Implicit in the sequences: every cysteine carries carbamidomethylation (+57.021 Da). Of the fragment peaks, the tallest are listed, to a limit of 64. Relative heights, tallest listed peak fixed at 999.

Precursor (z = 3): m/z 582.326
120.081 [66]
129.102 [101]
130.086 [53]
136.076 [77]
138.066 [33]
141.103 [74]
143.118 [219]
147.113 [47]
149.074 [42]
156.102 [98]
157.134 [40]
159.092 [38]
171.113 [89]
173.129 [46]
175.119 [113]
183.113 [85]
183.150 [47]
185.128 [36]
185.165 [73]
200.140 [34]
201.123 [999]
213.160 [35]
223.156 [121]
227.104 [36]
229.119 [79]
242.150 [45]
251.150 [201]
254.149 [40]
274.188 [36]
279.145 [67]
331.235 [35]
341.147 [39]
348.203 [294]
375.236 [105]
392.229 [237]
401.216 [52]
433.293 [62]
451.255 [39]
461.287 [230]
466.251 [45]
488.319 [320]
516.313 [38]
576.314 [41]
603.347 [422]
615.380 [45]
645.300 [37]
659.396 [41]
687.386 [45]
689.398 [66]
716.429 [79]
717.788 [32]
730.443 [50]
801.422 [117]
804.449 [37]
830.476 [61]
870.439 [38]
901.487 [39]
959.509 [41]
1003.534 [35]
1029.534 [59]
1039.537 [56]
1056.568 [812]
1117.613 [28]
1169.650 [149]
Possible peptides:
1. DIPLHLPENIDLTVR (confidence 99%)
Matched intensity: 64%
Bond coverage: 11 of 14
Source protein: DNA ligase (ligA, Q8DT49)
Species: Streptococcus mutans
Matched peaks: {"175.12": "y1", "274.19": "y2", "375.24": "y3", "488.32": "y4", "603.35": "y5", "716.43": "y6", "830.48": "y7", "959.51": "y8", "1056.57": "y9", "1169.65": "y10", "229.12": "b2", "576.31": "b5", "689.40": "b6", "1029.53": "b9", "1039.54": "y9-NH3", "201.12": "a2", "223.16": "LH-CO internal", "227.10": "PE internal", "251.15": "LH internal", "341.15": "PEN internal", "348.20": "PLH internal", "461.29": "IPLH internal", "687.39": "PLHLPE internal"}
Apparently also in the isolation window: GIASILATGGPGMVNAALK [z=3] - y1 147.11, b2 171.11, b3 242.15, y3 331.24, y5 516.31, y6 615.38

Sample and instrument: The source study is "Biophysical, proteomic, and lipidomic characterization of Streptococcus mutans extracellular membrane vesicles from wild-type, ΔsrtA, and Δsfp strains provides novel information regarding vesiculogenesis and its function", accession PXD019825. Organism(s): Streptococcus mutans serotype C. Sample details: material: cytoplasmic membrane; medium: Terleckyj defined medium; genotype: srtA deletion. Digestion protease: trypsin. Which instrument? Q Exactive HF.